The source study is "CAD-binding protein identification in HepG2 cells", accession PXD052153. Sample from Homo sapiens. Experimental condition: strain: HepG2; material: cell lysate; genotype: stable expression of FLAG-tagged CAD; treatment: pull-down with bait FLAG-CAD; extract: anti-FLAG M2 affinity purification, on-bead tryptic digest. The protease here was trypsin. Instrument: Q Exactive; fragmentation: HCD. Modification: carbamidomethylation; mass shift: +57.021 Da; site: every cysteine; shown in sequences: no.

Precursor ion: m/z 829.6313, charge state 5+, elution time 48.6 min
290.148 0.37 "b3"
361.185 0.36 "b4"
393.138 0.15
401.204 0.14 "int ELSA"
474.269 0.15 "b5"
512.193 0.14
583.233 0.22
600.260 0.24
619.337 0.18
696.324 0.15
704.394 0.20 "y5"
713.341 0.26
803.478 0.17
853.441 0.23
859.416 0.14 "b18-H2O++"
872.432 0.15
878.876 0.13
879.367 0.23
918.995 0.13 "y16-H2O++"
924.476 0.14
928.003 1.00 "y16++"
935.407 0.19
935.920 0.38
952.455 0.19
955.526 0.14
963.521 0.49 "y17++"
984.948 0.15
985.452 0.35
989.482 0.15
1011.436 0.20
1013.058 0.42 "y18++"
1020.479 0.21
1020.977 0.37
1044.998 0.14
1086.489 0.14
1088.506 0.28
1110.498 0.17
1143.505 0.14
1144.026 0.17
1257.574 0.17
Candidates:
- AAFALGGLGSGFASNREELSALVAPAFAHTSQVLVDK[Glutaryl]SLK, outside chance, 15%
- AAFALGGLGSGFASNREELSALVAPAFAHTSQVLVDKSLK[Glutaryl], outside chance, 15%
- anything else, favoured, 70%